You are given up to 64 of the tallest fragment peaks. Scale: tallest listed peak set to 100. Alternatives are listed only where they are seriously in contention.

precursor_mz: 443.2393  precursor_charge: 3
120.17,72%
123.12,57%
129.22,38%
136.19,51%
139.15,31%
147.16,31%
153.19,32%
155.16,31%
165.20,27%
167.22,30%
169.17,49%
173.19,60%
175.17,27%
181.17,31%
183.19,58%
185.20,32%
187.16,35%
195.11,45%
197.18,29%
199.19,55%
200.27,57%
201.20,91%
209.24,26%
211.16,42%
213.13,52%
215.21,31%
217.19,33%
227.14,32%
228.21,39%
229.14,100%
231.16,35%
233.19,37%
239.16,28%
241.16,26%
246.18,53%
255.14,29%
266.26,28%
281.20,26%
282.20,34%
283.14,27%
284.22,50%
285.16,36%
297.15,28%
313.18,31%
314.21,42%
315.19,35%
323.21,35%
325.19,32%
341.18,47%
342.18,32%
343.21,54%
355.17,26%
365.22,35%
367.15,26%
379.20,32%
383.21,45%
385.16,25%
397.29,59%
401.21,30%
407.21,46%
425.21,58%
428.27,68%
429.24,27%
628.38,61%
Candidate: MNIDLLSISGHK
Confidence in the match: firm
Modifications: none | Chemical formula: C57H98N16O18S | Error: -0.4 ppm | Intensity explained: 15% | Source protein: cysteine desulfurase (410039, A0A7M7R4D9) | Organism: Apis mellifera | Stretches of unproven order: M1-N2, I3-L6, S7-I8
Peak assignments:
mz,ion
428.27,y4
628.38,y6
246.18,b2
284.22,y2
341.18,y3
147.16,y1
266.26,y2-H2O
429.24,y4 iso1
385.16,b7-H2O^2

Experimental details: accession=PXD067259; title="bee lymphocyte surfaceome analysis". Sample organism: Apis mellifera. Sample conditions: material: hemocytes; extract: cell-surface tryptic shaving peptides. Proteolytic enzyme: trypsin. Data were collected with HCD fragmentation on Orbitrap Exploris 240. Fragments were measured at unit resolution, so match them within 0.5 m/z.